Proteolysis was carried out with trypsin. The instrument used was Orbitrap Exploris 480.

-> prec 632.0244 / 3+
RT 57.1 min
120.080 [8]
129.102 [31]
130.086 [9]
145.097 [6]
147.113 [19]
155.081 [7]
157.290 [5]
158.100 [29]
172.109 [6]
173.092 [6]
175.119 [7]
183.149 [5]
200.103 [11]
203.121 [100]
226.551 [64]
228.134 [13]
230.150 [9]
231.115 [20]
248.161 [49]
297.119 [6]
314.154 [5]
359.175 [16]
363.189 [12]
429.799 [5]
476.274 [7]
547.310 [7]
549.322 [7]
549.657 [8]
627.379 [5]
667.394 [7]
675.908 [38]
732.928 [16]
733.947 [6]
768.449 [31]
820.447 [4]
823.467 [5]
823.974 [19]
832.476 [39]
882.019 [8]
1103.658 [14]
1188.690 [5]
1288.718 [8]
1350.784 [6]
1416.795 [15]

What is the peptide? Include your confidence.
MVQANPGIRPVAIALDTK
Conf.: 0.99

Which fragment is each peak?
y1-H2O+ = 129.102, y1-NH3+ = 130.086, y1+ = 147.113, PG internal = 155.081, QA-CO internal = 172.109, y3-H2O++ = 173.092, QA internal = 200.103, a2+ = 203.121, VQ internal = 228.134, y2-H2O+ = 230.150, b2+ = 231.115, y2+ = 248.161, b3+ = 359.175, y3+ = 363.189, y4+ = 476.274, y5+ = 547.310, y12++ = 627.379, y13-NH3++ = 667.394, y13++ = 675.908, y14++ = 732.928, y15++ = 768.449, y16-H2O++ = 823.467, y16-NH3++ = 823.974, y16++ = 832.476, y17++ = 882.019, y13+ = 1350.784

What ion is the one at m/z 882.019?
m/z 882.019 is assigned as y17++, that is, the last 17 residues (VQANPGIRPVAIALDTK), charge 2+.

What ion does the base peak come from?
The ion a2+ accounts for m/z 203.121: the first 2 residues (MV), charge 1+, minus CO.

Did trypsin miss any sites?
None were missed.